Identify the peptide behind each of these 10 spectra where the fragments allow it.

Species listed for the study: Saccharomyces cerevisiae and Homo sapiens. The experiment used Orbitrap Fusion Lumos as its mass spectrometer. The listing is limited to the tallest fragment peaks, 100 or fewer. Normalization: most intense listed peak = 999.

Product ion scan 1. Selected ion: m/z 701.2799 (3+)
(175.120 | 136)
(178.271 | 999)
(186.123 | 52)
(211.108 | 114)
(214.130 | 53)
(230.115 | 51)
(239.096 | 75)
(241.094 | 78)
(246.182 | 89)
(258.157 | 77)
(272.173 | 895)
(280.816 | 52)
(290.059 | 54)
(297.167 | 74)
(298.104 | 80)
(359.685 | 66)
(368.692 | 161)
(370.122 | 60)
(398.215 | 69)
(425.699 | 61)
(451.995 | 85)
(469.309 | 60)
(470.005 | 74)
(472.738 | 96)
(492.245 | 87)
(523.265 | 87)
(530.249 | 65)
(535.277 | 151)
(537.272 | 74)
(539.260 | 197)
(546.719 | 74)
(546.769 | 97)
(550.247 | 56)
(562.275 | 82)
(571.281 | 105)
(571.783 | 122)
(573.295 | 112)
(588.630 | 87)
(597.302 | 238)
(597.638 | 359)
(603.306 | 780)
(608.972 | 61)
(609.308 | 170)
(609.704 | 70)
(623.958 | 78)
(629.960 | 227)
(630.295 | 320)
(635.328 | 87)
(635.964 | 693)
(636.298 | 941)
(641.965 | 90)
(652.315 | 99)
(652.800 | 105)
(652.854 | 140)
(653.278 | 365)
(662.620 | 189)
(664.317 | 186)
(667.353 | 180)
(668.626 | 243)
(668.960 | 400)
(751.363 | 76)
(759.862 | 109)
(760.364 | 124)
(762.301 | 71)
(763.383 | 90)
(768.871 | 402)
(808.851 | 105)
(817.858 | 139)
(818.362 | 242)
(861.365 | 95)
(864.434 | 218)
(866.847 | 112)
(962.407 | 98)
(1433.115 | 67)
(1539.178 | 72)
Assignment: RTPS[Phospho]DKS[Phospho]AHTVEHGS[Phospho]PR
Assignment confidence: 85%
Other contenders: RT[Phospho]PSDKS[Phospho]AHTVEHGS[Phospho]PR [10%]
Modified residues: phosphorylation on S4, phosphorylation on S7 and phosphorylation on S15
Calculated monoisotopic mass: 2100.8181 Da
Order taken from the database: R1-T2, P3-H9, E12-S15
Peak assignments (first sequence): 272.173 y2, 668.960 p-98(3+) iso1, 668.626 p-98(3+), 864.434 y8-98, 539.260 b5-98, 664.317 y6-98, 667.353 b6-98, 535.277 y5-98, 175.120 y1, 866.847 b15-98(2+), 962.407 y8, 861.365 y7, 763.383 y7-98, 258.157 b2, 762.301 y6, 398.215 y4-98

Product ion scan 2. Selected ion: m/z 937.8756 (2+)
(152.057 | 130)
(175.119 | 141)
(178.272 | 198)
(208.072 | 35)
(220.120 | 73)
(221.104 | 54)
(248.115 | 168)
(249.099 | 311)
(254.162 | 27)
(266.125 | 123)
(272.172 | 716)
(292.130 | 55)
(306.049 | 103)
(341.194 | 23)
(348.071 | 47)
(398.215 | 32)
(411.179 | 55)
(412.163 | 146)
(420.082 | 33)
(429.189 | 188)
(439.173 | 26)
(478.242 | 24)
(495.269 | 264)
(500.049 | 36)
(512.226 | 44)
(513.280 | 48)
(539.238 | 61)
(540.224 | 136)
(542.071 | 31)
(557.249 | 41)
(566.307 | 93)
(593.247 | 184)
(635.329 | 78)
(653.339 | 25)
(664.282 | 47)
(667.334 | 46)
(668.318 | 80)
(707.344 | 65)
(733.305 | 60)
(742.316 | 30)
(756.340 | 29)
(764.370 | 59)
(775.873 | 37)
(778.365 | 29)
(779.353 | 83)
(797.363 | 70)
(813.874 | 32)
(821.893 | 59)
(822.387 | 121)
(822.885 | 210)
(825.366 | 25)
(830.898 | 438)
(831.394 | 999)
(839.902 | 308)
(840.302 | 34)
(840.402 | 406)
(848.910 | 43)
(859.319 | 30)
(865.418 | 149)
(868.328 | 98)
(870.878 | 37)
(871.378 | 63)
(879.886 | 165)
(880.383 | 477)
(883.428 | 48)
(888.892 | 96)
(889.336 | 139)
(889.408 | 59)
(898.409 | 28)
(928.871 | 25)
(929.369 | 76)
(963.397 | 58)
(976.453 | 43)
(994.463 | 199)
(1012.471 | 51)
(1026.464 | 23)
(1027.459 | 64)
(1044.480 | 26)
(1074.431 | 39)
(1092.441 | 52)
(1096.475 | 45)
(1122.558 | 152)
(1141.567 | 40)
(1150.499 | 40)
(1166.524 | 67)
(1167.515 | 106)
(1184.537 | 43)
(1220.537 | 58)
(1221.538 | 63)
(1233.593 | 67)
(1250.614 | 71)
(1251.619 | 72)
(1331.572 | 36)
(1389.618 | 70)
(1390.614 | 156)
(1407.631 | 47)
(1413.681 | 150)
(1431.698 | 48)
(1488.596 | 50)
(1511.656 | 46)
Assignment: QHYQKETES[Phospho]APGS[Phospho]PR
Assignment confidence: 98%
Modified residues: phosphorylation on S9 and phosphorylation on S13
Calculated monoisotopic mass: 1873.7397 Da
Order taken from the database: Q1-H2, K5-E8, P11-G12
Peak assignments: 272.172 y2, 249.099 b2-17, 495.269 y5-98, 429.189 b3, 593.247 y5, 248.115 b2-18, 412.163 b3-17, 175.119 y1, 540.224 b4-17, 266.125 b2, 888.892 p-98(2+), 566.307 y6-98, 668.318 b5-17, 929.369 p-17(2+), 797.363 b6-17, 1027.459 b8-17, 1221.538 y11-98 iso1, 539.238 b4-18, 733.305 y7-98, 889.408 p-98(2+) iso1, 1220.537 y11-98, 963.397 y9-98, 411.179 b3-18, 1092.441 y10-98, 664.282 y6, 667.334 b5-18, 1511.656 y13-98, 1184.537 b10-98, 557.249 b4, 398.215 y4-98, 756.340 y13-98(2+), 898.409 b7-17, 254.162 y2-18, 1044.480 b8, 439.173 y3, 928.871 p-18(2+), 341.194 y3-98, 1026.464 b8-18

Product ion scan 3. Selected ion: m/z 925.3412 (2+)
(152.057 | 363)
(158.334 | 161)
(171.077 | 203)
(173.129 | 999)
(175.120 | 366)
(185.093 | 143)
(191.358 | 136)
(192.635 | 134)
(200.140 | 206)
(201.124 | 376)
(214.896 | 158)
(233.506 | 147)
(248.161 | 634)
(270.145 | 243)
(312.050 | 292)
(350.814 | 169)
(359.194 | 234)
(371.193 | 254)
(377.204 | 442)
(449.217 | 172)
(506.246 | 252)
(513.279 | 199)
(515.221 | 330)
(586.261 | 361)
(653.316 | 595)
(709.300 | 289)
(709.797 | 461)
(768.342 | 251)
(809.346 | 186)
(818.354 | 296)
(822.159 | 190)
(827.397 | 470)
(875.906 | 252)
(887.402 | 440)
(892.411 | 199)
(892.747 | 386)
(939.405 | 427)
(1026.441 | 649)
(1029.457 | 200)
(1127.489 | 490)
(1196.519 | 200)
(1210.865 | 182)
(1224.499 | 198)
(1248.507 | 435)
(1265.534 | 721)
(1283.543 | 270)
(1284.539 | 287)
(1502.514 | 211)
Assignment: TVS[Phospho]TSS[Phospho]TSGNDFEETK
Assignment confidence: 55%
Other contenders: TVS[Phospho]TS[Phospho]STSGNDFEETK [25%]; TVST[Phospho]SS[Phospho]TSGNDFEETK [5%]
Peak assignments (first sequence): 173.129 a2, 1026.441 y9, 248.161 y2, 653.316 y5, 1127.489 y10, 377.204 y3, 939.405 y8, 201.124 b2, 1284.539 y12-98 iso1, 1283.543 y12-98, 371.193 b4-98, 506.246 y4, 768.342 y6, 270.145 b3-98, 359.194 y3-18, 1196.519 y11-98

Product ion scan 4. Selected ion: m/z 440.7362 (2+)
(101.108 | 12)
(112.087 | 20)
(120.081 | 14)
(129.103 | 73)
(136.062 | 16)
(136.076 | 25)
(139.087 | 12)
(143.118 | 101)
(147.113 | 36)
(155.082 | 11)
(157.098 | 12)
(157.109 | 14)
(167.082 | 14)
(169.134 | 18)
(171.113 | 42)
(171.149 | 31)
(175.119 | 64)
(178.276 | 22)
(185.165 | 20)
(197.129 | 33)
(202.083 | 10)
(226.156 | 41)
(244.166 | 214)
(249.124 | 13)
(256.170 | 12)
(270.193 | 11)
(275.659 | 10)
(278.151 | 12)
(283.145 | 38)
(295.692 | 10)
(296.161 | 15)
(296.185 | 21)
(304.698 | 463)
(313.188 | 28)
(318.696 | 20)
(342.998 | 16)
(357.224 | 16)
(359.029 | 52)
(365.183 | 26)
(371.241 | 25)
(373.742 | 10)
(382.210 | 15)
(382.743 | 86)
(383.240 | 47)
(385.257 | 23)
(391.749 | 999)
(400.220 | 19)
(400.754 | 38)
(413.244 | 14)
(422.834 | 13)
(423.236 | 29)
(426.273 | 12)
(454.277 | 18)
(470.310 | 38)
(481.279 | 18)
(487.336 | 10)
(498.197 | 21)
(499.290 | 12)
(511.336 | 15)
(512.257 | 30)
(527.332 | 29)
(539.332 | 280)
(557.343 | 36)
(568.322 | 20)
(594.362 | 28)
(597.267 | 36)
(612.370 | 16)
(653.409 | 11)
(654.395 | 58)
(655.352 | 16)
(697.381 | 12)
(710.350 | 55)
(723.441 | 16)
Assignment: KNVKS[Phospho]PK
Assignment confidence: 45%
Other contenders: KNVKPS[Phospho]K [30%]; something unlisted [25%]
Peak assignments (first sequence): 391.749 p-98(2+), 539.332 b5-98, 244.166 y2, 129.103 y1-18, 654.395 y6-98, 226.156 y2-18, 470.310 b4, 147.113 y1, 313.188 y3-98, 318.696 b6-98(2+), 101.108 a1

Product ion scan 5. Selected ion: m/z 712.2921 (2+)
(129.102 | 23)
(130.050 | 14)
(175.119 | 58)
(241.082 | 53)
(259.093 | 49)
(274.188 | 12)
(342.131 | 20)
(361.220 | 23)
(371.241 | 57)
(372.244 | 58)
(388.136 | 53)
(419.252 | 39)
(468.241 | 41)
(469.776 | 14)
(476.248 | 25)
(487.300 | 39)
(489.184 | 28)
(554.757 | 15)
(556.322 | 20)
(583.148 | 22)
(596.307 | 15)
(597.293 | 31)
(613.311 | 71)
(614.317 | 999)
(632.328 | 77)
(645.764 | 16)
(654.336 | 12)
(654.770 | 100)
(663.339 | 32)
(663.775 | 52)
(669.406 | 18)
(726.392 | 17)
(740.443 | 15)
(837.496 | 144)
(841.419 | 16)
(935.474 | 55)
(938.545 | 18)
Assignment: none found

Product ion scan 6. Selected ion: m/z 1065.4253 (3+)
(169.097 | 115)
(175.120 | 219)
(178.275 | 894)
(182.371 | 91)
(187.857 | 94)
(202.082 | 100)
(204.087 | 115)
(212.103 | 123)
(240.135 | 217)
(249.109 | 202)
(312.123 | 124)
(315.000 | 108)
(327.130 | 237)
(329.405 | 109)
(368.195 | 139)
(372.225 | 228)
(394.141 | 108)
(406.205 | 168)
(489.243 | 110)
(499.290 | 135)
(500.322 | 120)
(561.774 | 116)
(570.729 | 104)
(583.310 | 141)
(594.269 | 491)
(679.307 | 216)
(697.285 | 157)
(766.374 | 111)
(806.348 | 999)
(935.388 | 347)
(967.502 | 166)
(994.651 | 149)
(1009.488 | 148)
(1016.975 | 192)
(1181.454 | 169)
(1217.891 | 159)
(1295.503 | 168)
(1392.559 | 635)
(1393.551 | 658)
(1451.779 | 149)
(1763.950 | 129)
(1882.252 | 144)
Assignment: no confident match

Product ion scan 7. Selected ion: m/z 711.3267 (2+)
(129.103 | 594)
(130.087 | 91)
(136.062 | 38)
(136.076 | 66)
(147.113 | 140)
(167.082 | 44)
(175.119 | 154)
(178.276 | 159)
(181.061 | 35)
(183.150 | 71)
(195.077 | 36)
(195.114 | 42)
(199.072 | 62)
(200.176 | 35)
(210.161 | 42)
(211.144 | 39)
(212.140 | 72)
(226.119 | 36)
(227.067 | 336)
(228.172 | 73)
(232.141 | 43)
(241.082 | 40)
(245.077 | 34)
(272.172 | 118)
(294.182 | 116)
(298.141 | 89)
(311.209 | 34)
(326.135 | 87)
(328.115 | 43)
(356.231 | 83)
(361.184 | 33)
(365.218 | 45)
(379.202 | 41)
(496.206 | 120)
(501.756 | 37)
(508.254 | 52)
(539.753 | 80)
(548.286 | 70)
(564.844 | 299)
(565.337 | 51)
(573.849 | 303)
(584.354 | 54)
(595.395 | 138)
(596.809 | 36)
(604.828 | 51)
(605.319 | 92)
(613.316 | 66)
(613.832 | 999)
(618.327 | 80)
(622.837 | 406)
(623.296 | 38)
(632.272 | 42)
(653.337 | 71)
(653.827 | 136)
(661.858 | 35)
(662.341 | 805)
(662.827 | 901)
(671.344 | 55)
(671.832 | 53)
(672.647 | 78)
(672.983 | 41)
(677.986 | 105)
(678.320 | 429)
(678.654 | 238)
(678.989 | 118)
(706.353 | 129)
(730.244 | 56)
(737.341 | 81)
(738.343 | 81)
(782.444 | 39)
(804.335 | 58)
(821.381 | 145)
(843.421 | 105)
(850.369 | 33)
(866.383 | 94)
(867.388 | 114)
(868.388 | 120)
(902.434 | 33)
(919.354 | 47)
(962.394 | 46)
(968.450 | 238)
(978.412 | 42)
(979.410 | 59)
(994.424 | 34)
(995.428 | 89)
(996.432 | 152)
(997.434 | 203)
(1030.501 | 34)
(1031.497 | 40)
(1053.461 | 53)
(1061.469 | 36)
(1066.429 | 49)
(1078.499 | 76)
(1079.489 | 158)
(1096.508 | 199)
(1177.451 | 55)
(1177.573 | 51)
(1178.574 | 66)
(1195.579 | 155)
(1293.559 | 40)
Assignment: KVQFDGTNS[Phospho]AFK
Assignment confidence: 90%
Other contenders: KVQFDGT[Phospho]NSAFK [5%]
Modified residues: phosphorylation on S9
Calculated monoisotopic mass: 1420.6388 Da
Order taken from the database: G6-S9
Peak assignments (first sequence): 662.341 p-98(2+), 129.103 y1-18, 968.450 y9-98, 1096.508 y10-98, 1195.579 y11-98, 821.381 y8-98, 147.113 y1, 706.353 y7-98, 294.182 y2, 130.087 y1-17, 356.231 b3, 618.327 b5, 228.172 b2, 548.286 y5-98, 1178.574 b11-98 iso1, 804.335 y7, 1177.451 y10-17, 1177.573 b11-98, 1066.429 y9, 919.354 y8, 365.218 y3, 210.161 b2-18, 1293.559 y11, 1031.497 b10-98 iso1, 211.144 b2-17, 200.176 a2, 1030.501 b10-98

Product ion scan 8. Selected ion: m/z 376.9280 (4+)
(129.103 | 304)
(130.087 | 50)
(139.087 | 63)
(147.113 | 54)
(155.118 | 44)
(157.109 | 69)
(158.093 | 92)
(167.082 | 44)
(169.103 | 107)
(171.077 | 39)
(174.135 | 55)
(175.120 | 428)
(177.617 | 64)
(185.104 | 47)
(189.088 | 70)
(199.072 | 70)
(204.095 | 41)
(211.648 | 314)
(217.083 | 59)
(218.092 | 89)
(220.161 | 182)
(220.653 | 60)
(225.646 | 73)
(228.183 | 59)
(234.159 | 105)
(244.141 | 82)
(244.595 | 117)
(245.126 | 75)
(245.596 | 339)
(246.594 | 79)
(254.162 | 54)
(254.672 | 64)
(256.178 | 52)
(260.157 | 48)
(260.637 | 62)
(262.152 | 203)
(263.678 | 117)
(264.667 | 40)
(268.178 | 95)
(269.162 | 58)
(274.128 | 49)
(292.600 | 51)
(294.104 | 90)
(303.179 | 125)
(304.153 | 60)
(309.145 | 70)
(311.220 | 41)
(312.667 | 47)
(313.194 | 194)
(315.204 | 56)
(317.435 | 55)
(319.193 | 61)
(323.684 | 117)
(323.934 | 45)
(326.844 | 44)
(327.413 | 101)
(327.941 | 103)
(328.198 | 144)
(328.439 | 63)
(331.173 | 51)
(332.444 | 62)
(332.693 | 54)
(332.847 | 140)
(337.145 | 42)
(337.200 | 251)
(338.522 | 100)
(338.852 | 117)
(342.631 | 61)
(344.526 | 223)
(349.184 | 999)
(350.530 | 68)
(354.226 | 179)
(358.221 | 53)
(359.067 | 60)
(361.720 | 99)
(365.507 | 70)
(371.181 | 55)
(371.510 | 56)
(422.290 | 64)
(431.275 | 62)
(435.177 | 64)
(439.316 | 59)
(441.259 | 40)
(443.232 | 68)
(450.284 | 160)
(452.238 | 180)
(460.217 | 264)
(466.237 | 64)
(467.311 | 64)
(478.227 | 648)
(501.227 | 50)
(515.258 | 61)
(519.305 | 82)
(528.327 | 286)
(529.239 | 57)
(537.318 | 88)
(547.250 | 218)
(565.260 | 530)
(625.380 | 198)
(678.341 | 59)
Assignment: no confident match

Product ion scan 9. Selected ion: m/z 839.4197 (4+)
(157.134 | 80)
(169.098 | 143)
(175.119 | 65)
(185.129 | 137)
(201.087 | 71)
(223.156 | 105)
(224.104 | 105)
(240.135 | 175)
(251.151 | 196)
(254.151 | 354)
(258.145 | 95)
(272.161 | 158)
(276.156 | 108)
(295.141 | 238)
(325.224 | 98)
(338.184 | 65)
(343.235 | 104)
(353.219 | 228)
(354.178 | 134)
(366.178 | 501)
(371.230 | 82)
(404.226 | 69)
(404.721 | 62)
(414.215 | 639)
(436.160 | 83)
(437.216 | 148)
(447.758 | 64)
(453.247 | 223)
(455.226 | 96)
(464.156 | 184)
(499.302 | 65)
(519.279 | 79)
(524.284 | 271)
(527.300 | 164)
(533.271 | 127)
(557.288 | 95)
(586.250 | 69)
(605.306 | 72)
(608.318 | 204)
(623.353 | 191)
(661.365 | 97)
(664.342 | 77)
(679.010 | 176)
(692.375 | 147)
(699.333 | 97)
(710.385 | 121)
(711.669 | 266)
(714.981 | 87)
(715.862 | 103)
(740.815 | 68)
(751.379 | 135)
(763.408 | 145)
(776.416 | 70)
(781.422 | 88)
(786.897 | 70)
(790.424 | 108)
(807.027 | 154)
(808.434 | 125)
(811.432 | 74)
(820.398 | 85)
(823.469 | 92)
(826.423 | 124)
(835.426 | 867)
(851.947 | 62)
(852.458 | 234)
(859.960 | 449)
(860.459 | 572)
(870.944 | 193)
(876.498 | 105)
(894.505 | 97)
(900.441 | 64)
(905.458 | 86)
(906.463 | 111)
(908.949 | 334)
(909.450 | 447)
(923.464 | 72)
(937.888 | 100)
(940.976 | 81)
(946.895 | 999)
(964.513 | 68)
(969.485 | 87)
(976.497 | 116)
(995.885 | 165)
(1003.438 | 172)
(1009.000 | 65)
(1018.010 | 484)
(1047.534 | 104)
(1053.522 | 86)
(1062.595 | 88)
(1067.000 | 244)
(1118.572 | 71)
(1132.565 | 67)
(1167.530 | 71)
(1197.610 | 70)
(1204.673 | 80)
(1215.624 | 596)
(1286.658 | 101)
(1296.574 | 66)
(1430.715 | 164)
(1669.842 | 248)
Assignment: LASVPAGGAVAVSAAPGS[Phospho]AAPAAGSAPAAAEEKKDEK
Assignment confidence: 99%
Modified residues: phosphorylation on S18
Calculated monoisotopic mass: 3353.6504 Da
Order taken from the database: L1-A2, P5-V10, V12-A15, P16-S18, G24-S25, E32-K33, K34-D35, E36-K37
Peak assignments: 835.426 y17(2+), 1215.624 y11, 1018.010 y22-98(2+), 254.151 b3-18, 711.669 y22(3+), 1669.842 y17, 1067.000 y22(2+), 353.219 b4-18, 453.247 int PAGGAV, 608.318 y11(2+), 870.944 y18(2+), 464.156 int PGS[Phospho]AA, 240.135 int AAP, 1430.715 y14, 272.161 b3, 169.098 int PA, 185.129 b2, 751.379 y15(2+), 354.178 int PAGGA, 826.423 y17-18(2+), 976.497 y8, 906.463 y19(2+), 276.156 y2, 876.498 b11-18, 1047.534 y9, 343.235 a4, 715.862 y14(2+), 1286.658 y12, 894.505 b11, 455.226 int PAAGSA, 557.288 y17(3+), 258.145 y2-18, 823.469 b10, 1062.595 b13-18, 969.485 y21-98(2+), 905.458 y7, 1053.522 y23-98(2+), 371.230 b4, 940.976 y20-98(2+), 157.134 a2, 1204.673 b15-18, 519.279 y4, 201.087 int AE, 1118.572 y10, 776.416 y6, 786.897 y16(2+), 1197.610 y11-18, 1132.565 y25-98(2+)

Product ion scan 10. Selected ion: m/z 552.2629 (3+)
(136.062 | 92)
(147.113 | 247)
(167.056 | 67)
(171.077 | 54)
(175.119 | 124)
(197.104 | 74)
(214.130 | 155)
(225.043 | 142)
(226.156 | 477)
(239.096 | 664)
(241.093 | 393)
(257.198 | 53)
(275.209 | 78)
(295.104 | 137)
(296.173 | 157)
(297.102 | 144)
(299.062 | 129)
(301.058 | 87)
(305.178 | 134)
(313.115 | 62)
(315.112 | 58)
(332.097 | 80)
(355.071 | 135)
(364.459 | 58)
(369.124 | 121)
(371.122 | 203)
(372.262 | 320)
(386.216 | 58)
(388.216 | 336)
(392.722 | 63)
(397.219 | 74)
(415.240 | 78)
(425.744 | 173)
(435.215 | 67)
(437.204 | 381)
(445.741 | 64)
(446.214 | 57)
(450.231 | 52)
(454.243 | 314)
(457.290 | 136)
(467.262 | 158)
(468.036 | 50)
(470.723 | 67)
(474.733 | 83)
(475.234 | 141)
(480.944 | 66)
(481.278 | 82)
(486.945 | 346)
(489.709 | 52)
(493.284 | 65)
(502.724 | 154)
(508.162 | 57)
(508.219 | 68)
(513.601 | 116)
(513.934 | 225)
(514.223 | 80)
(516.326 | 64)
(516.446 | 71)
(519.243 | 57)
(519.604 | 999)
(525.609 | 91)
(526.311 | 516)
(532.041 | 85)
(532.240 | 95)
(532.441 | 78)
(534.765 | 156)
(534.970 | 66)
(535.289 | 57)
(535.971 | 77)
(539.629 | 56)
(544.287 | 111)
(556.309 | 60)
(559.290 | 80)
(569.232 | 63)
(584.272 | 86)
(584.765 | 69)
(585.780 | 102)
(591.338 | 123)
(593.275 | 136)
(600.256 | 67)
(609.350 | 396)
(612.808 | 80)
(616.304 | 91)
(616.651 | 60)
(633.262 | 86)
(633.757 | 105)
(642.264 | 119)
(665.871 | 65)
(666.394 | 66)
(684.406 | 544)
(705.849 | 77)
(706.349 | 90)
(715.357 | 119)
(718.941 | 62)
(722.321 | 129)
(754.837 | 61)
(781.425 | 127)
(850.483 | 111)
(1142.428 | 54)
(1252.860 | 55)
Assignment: GRPSKT[Phospho]PS[Phospho]PSQPKK
Assignment confidence: 95%
Modified residues: phosphorylation on T6 and phosphorylation on S8
Calculated monoisotopic mass: 1653.7641 Da
Order taken from the database: G1-R2, P3-K5, P7-S8, P9-Q11
Peak assignments: 519.604 p-98(3+), 684.406 y6, 526.311 b5, 609.350 b6-98, 437.204 b8-98(2+), 372.262 y3, 147.113 y1, 425.744 y8-98(2+), 214.130 b2, 593.275 b11-98(2+), 305.178 b6-98(2+), 642.264 b11(2+), 850.483 y8-98, 633.757 b11-17(2+), 706.349 b13-98(2+) iso1, 633.262 b11-18(2+), 474.733 y8(2+), 275.209 y2, 705.849 b13-98(2+), 197.104 b2-17, 666.394 y6-18, 569.232 b10-18(2+), 754.837 b13(2+), 257.198 y2-18